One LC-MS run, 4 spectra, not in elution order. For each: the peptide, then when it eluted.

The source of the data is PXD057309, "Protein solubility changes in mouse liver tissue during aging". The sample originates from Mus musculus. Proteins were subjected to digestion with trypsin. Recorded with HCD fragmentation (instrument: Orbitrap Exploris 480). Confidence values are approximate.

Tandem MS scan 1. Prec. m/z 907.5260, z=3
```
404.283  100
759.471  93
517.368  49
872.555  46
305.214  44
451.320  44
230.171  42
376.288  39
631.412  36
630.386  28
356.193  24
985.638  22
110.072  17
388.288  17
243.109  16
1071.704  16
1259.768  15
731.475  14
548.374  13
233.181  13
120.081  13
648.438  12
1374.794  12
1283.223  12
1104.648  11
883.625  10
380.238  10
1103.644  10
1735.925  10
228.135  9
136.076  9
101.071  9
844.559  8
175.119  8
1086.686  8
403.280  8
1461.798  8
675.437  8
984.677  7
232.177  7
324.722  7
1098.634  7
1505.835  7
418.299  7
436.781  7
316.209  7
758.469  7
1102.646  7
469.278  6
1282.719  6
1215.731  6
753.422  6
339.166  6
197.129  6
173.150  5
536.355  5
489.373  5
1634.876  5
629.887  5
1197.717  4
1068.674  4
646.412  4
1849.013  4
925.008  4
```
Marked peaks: 451.320 -> y1+ +K(tmtpro) | 883.625 -> y2+ +K(tmtpro) | 984.677 -> y3+ +T | 1071.704 -> y4+ +S | 536.355 -> y4++ | 1259.768 -> y6+ +GM | 630.386 -> y6++ | 1374.794 -> y7+ +D | 1505.835 -> y8+ +M | 753.422 -> y8++ | 1634.876 -> y9+ +E | 1735.925 -> y10+ +T | 1849.013 -> y11+ +L | 925.008 -> y11++ | 404.283 -> b1+ +(tmtpro)-V | 517.368 -> b2+ +I | 631.412 -> b3+ +N | 759.471 -> b4+ +Q | 872.555 -> b5+ +I | 985.638 -> b6+ +L | 1086.686 -> b7+ +T | 1215.731 -> b8+ +E | 1461.798 -> b10+ +MD | 1068.674 -> b7-H2O+ | 1197.717 -> b8-H2O+ | 376.288 -> a1+ | 489.373 -> a2+ | 731.475 -> a4+ | 844.559 -> a5+ | 228.135 -> int(IN) | 243.109 -> int(NQ) | 356.193 -> int(INQ) | 469.278 -> int(INQI) | 101.071 -> imm(Q) | 305.214 -> whole tag
First choice: (tmtpro)-VINQILTEMDGMSTK(tmtpro)K(tmtpro) - very high
RT (min): 89.6

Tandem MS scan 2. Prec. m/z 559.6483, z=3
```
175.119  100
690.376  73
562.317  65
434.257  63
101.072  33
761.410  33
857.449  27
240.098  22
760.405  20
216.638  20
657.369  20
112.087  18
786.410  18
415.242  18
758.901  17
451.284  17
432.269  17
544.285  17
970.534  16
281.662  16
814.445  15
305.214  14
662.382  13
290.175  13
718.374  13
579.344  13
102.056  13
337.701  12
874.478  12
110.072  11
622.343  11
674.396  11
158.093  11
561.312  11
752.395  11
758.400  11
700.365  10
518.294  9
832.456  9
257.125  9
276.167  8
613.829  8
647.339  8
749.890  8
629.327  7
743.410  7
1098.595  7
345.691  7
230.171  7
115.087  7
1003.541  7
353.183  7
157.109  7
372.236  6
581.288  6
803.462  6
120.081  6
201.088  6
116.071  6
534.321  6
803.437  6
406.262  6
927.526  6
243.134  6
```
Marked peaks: 175.119 -> y1+ +R | 432.269 -> y3+ +TR | 216.638 -> y3++ | 561.312 -> y4+ +E | 674.396 -> y5+ +I | 337.701 -> y5++ | 803.437 -> y6+ +E | 622.343 -> y10++ | 434.257 -> b1+ +(tmtpro)-E | 562.317 -> b2+ +Q | 690.376 -> b3+ +Q | 803.462 -> b4+ +L | 1003.541 -> b6+ +AE | 157.109 -> y1-H2O+ | 158.093 -> y1-NH3+ | 415.242 -> y3-NH3+ | 544.285 -> y4-NH3+ | 657.369 -> y5-NH3+ | 786.410 -> y6-NH3+ | 857.449 -> y7-NH3+ | 970.534 -> y8-NH3+ | 613.829 -> y10-NH3++ | 406.262 -> a1+ | 534.321 -> a2+ | 662.382 -> a3+ | 201.088 -> int(AE) | 243.134 -> int(EI) | 257.125 -> int(QQ) | 101.072 -> imm(Q) | 102.056 -> imm(E) | 112.087 -> imm(R-NH3) | 305.214 -> whole tag
First choice: (tmtpro)-EQQLAEIETRR - very high
RT (min): 21.6

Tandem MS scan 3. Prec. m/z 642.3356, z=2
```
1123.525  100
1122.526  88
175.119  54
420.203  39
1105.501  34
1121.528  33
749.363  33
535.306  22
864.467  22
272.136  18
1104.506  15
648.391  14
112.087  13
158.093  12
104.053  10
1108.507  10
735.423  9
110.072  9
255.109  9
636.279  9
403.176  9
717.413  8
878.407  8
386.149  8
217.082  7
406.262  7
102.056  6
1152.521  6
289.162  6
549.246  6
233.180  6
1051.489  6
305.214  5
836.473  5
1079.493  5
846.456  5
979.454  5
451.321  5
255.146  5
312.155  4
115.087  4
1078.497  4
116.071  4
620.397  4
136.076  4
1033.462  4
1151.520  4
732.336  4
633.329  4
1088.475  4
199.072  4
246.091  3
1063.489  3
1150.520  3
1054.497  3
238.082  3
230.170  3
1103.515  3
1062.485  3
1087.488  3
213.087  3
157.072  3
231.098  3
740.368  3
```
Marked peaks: 175.119 -> y1+ +R | 289.162 -> y2+ +N | 420.203 -> y3+ +M | 549.246 -> y4+ +E | 636.279 -> y5+ +S | 749.363 -> y6+ +I | 878.407 -> y7+ +E | 406.262 -> b1+ +(tmtpro)-T | 535.306 -> b2+ +E | 648.391 -> b3+ +I | 735.423 -> b4+ +S | 864.467 -> b5+ +E | 158.093 -> y1-NH3+ | 272.136 -> y2-NH3+ | 403.176 -> y3-NH3+ | 732.336 -> y6-NH3+ | 717.413 -> b4-H2O+ | 846.456 -> b5-H2O+ | 620.397 -> a3+ | 836.473 -> a5+ | 633.329 -> parent-H2O++ | 102.056 -> imm(E) | 104.053 -> imm(M) | 112.087 -> imm(R-NH3) | 305.214 -> whole tag
First choice: (tmtpro)-TEISEMNR - very high
RT (min): 14.5

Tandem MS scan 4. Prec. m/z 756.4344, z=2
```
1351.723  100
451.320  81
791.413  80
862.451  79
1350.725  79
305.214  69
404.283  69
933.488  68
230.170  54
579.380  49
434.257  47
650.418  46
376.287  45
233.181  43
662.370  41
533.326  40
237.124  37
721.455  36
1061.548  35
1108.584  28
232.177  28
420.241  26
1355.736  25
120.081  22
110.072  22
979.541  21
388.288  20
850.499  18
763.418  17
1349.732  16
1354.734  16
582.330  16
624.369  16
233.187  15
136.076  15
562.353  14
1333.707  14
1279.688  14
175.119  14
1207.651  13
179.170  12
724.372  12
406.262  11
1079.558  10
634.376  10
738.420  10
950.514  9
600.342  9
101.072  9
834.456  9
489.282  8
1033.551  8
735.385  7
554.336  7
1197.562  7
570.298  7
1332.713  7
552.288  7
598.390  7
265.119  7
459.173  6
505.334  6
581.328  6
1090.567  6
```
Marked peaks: 451.320 -> y1+ +K(tmtpro) | 579.380 -> y2+ +Q | 650.418 -> y3+ +A | 721.455 -> y4+ +A | 850.499 -> y5+ +E | 979.541 -> y6+ +E | 1108.584 -> y7+ +E | 404.283 -> b1+ +(tmtpro)-V | 533.326 -> b2+ +E | 662.370 -> b3+ +E | 791.413 -> b4+ +E | 862.451 -> b5+ +A | 933.488 -> b6+ +A | 1061.548 -> b7+ +Q | 562.353 -> y2-NH3+ | 1090.567 -> y7-H2O+ | 376.287 -> a1+ | 505.334 -> a2+ | 634.376 -> a3+ | 763.418 -> a4+ | 834.456 -> a5+ | 1033.551 -> a7+ | 459.173 -> int(EEEA) | 101.072 -> imm(Q) | 305.214 -> whole tag
First choice: (tmtpro)-VEEEAAQK(tmtpro) - very high
RT (min): 17.7